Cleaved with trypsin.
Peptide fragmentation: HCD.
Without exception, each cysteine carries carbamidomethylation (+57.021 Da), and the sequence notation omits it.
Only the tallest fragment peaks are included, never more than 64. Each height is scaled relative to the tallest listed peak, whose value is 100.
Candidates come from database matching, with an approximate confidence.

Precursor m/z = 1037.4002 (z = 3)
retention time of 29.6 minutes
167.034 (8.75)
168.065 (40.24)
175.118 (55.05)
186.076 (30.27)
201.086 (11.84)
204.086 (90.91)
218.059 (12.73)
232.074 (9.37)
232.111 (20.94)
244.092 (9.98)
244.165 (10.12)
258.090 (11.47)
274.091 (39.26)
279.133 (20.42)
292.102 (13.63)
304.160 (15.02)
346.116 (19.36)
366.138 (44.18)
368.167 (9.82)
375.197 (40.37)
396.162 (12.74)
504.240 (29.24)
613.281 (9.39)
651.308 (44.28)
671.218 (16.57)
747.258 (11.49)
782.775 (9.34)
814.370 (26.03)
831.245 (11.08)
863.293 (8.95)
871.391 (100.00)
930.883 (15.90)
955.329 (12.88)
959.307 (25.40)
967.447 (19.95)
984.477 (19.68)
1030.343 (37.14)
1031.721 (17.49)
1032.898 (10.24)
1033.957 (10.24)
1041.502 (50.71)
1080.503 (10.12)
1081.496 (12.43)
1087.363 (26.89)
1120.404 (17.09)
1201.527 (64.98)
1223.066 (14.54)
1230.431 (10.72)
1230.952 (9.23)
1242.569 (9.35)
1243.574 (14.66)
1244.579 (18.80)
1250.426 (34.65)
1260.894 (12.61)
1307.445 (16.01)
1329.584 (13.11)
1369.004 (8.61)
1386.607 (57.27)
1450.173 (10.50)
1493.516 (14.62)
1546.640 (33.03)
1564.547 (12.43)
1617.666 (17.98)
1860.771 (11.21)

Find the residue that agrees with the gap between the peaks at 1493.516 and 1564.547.
The interval measures 71.031 and matches alanine (A), residue mass 71.037.

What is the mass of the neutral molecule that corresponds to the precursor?
That works out to 3109.179 Da: (m/z − 1.00728) × 3.

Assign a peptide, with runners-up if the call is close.
GGSGHCDCQAGYGGEACGQCGLGYFEAER [99%]

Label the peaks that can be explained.
175.118 y1, 201.086 int EA, 218.059 int CG, 232.074 int AC, 244.092 int GGE, 304.160 y2, 346.116 int CGQ, 368.167 a5, 375.197 y3, 396.162 b5, 504.240 y4, 651.308 y5, 671.218 b7, 747.258 b15 2+, 782.775 b16 2+, 814.370 y6, 831.245 b8, 871.391 y7, 930.883 y17 2+, 955.329 b19 2+, 959.307 b9, 967.447 y8-NH3, 984.477 y8, 1030.343 b10, 1031.721 prec-NH3 3+, 1041.502 y9, 1087.363 b11, 1120.404 b22 2+, 1201.527 y10, 1230.431 b24 2+, 1250.426 b12, 1307.445 b13, 1329.584 y11, 1386.607 y12, 1493.516 b15, 1546.640 y13, 1564.547 b16, 1617.666 y14, 1860.771 y17

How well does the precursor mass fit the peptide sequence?
We calculate m/z 1037.4009, so the error is -0.6 ppm.

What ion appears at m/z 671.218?
m/z 671.218 is identified as b7, representing the first 7 residues (GGSGHCD), charge 1+.